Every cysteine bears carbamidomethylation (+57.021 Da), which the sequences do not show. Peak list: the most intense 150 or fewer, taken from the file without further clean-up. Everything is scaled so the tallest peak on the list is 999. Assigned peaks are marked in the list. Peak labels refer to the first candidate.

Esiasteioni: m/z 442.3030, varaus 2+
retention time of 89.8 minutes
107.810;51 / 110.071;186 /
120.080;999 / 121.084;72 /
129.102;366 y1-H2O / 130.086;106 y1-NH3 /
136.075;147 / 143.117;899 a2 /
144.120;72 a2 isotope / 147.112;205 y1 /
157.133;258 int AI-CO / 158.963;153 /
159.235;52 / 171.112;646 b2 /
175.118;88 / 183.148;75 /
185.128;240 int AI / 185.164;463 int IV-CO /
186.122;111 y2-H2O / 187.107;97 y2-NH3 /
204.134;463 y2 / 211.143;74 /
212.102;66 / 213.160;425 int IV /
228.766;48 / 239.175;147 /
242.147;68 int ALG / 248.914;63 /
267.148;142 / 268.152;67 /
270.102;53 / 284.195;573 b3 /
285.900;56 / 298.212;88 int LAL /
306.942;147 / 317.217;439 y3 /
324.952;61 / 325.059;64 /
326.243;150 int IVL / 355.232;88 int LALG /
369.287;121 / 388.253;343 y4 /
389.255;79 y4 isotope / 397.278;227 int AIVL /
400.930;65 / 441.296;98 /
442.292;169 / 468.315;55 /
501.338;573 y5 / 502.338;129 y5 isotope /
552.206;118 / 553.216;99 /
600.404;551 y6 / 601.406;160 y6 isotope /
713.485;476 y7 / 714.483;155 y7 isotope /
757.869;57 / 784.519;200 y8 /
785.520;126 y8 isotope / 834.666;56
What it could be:
1) VAIVLALGK (confidence 99%)
PTMs: none
Calculated monoisotopic mass: 882.5902 Da
Cleavages seen: 8 of 8
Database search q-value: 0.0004
Protein: Translation initiation factor RLI1 (DASC09_002860, A0AAV5QDY8)
Position in protein: 477-485
Measured neutral mass: 882.591 Da
Residues whose order the peaks leave open: none

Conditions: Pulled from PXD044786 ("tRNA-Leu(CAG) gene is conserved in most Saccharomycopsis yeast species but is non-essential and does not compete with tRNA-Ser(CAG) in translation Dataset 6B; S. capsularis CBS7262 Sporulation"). The origin of the sample is Saccharomycopsis capsularis. Cleavage enzyme: trypsin. MS instrument: Q Exactive | fragmentation: HCD.